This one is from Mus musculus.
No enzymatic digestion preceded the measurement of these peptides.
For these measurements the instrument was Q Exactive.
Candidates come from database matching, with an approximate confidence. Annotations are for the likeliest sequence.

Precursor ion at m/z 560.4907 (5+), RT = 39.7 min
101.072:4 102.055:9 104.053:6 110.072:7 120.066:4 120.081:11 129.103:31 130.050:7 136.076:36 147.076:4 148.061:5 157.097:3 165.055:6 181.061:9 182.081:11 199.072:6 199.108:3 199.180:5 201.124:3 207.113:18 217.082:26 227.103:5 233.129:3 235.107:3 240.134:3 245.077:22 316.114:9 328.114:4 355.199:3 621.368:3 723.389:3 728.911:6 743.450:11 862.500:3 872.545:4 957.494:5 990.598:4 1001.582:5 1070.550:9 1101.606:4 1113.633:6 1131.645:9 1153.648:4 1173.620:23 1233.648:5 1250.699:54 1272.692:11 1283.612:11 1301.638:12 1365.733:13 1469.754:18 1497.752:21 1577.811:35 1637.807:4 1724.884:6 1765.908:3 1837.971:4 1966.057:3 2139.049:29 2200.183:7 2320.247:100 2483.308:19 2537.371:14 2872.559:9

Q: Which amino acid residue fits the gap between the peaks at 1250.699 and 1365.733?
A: Delta = 115.034; match: aspartate (D) (residue mass 115.027).

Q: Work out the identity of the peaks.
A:
  120.066 y1+
  862.500 y7+
  990.598 y8+
  1153.648 y9+
  1250.699 y10+
  1365.733 y11+
  1577.811 y13+
  1724.884 y14+
  1837.971 y15+
  1966.057 y16+
  2320.247 y19+
  2483.308 y20+
  245.077 b2+
  316.114 b3+
  102.055 y1-H2O+
  1233.648 y20-NH3++
  1301.638 b11-NH3+
  217.082 a2+
  199.108 internal PE-CO
  207.113 internal AY-CO
  227.103 internal PE
  235.107 internal AY
  328.114 internal PDD
  355.199 internal PEK
  743.450 internal PEKKLF
  101.072 immonium Q
  104.053 immonium M
  120.081 immonium F
  136.076 immonium Y

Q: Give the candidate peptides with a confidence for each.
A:
- DEAYPEKKLFPDDPYKKARQKMT [0.99]

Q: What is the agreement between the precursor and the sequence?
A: Theoretical m/z = 560.4895, thus error = +2.2 ppm.

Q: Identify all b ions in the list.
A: b2 and b3.

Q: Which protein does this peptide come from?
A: Glutathione S-transferase omega-1 (Gsto1, O09131), residues 94 to 116.